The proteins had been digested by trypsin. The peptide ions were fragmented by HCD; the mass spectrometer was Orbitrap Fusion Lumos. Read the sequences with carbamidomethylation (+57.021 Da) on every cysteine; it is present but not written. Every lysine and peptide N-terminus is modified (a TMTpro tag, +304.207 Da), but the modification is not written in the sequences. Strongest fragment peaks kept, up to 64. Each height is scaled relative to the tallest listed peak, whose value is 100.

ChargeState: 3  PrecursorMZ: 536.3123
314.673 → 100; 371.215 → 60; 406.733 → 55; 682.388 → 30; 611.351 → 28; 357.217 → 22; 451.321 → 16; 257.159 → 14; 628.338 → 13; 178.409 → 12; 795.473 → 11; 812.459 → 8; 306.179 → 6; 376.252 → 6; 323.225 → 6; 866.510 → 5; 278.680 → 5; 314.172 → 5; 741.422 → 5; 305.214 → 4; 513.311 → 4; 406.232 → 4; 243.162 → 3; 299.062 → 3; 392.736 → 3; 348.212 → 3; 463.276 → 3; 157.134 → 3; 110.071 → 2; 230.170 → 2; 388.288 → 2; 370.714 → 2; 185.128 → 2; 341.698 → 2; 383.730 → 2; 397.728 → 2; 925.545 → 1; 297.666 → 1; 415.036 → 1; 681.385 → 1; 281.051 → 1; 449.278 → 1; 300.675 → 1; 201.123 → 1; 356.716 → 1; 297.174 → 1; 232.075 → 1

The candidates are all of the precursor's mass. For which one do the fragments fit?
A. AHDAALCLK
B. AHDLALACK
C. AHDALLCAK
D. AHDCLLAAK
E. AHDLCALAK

The answer is AHDLALACK, option B. b and y ion matches: 6 for A, 18 for B, 13 for C, 6 for D and 9 for E.

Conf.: 99%
Fragment ions:
imm. H: 110.07
int(LA-28): 157.13
int(LA): 185.13
int(AC): 232.08
b2^2: 257.16
y2-17^2: 297.67
tag ion: 305.21
y2^2: 306.18
b3^2: 314.67
y3^2: 341.70
b4^2: 371.22
b1: 376.25
b5-18^2: 397.73
b5^2: 406.73
y1: 451.32
b6^2: 463.28
b2: 513.31
y2: 611.35
b3: 628.34
y3: 682.39
b4: 741.42
y4: 795.47
b5: 812.46
y5: 866.51
b6: 925.55